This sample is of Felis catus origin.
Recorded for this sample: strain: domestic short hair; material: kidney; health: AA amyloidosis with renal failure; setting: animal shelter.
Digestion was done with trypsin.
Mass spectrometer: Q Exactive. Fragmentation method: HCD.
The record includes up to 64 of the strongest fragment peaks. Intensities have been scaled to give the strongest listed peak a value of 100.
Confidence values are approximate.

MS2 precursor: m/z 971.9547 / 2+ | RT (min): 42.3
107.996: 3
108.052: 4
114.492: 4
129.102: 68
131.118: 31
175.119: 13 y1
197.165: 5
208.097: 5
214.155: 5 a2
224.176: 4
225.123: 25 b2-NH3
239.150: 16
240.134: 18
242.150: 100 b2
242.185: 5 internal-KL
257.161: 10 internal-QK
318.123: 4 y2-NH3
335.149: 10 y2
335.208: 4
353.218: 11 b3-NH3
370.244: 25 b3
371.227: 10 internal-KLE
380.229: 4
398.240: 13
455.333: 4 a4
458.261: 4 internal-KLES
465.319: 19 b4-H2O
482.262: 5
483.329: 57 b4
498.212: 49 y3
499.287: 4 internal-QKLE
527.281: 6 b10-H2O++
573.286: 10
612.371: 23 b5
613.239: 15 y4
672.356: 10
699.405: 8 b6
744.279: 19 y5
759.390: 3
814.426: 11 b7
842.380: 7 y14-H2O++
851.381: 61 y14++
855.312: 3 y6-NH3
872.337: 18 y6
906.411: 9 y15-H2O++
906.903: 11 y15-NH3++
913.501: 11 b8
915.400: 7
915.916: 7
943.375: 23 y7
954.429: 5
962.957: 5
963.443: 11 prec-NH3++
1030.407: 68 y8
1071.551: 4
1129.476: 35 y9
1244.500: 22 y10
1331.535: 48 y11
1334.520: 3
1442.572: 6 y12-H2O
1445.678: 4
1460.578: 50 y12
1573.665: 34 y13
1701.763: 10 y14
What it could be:
1) IQKLESDVSAQMDYC[Carbamidomethyl]R | very high
Mods: carbamidomethylation on C15; Molecular formula: C80H131N23O29S2; Monoisotopic mass: 1941.8924 Da; Backbone bonds with an ion: 14 of 15; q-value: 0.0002; Protein: Fibrinogen beta chain (FGB, A0ABI7Z0Z5); Neutral mass: 1941.895 Da; Order taken from the database: I1-Q2